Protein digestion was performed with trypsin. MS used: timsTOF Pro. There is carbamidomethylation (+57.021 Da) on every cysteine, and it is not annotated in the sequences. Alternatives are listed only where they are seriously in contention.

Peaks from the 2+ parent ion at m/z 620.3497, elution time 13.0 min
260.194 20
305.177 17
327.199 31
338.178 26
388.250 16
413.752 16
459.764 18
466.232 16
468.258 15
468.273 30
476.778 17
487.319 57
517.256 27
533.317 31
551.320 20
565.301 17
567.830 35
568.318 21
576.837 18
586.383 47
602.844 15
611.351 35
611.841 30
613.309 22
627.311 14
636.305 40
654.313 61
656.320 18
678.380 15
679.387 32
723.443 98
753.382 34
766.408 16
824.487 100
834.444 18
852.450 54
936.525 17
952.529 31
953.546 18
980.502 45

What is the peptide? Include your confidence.
SSLQTHVVQLK
Match confidence: 99%

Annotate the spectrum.
y2+ (260.194) | internal-VVQ (327.199) | internal-THV (338.178) | y3+ (388.250) | internal-QTHV (466.232) | y8-NH3++ (468.258) | y8++ (476.778) | y4+ (487.319) | b5+ (517.256) | y9++ (533.317) | y10-H2O++ (567.830) | y10-NH3++ (568.318) | y10++ (576.837) | y5+ (586.383) | precursor-H2O++ (611.351) | precursor-NH3++ (611.841) | b6-H2O+ (636.305) | b6+ (654.313) | y6+ (723.443) | b7+ (753.382) | y7+ (824.487) | b8-H2O+ (834.444) | b8+ (852.450) | b9+ (980.502)

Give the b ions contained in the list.
b5, b6, b7, b8 and b9.

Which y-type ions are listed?
y2, y3, y4, y5, y6, y7, y8, y9 and y10.

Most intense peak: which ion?
Ion y7+ is the peak at m/z 824.487: the last 7 residues (THVVQLK), charge 1+.

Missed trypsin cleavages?
Missed cleavages: none.